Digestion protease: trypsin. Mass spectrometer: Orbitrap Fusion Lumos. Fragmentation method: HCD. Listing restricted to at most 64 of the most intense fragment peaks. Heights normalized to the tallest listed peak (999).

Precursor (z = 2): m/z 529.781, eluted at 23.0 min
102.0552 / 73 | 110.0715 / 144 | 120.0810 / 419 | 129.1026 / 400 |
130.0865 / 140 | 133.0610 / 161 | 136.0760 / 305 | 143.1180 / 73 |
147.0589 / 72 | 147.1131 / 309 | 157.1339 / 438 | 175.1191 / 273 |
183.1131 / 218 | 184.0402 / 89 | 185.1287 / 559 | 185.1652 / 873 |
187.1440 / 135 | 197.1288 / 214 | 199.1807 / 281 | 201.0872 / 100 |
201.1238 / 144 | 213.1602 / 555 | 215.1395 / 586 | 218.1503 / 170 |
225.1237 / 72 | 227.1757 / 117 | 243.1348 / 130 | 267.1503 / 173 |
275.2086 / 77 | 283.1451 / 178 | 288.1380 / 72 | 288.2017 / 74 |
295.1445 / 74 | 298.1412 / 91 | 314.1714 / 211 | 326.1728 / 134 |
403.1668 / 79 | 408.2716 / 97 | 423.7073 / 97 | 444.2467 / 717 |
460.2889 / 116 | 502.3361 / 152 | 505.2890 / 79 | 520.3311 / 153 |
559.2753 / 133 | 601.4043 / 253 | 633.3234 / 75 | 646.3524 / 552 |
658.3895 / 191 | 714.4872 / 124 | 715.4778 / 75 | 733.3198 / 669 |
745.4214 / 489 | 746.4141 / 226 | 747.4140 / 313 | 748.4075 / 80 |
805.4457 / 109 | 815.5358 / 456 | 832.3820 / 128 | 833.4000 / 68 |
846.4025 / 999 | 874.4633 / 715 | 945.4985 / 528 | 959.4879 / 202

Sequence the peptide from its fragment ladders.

A precursor at m/z 529.781 with charge 2+ means a neutral mass of 1057.547 Da.

y fragments, read from the C-terminus, starting with one water and one proton (19.018):
y1 147.1131: +128.0953 = K
y2 218.1503: +71.0372 = A
y4 444.2467: +226.0964 = a gap (could be E + P, in either order)
y5 559.2753: +115.0286 = D
y(n) 733.3198: +174.0445 = a mass that would fit S + S
y(n) 846.4025: +113.0827 = L/I
y(n) 959.4879: +113.0854 = L/I
Remainder from the last y ion to MH+: 99.07 = V

Together the steps give VLL[174.0445 Da]D[226.0964 Da]AK, with each open stretch written as its mass. I and L are not distinguished.

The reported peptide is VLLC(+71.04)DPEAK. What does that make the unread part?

174.0445 = C(+71.04) (calculated 174.046)
226.0964 = PE (calculated 226.095)
Whole peptide: calculated 1057.548 Da, measured 1057.547.

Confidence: 0.90
Peak annotations: {"102.0552": "imm. E", "129.1026": "y1-H2O", "130.0865": "y1-NH3", "147.1131": "y1", "185.1652": "a2", "201.1238": "y2-NH3", "213.1602": "b2", "218.1503": "y2", "298.1412": "int PEA", "403.1668": "int LC(+71.04)D", "423.7073": "y7++", "444.2467": "y4", "559.2753": "y5", "733.3198": "y6", "846.4025": "y7", "959.4879": "y8"}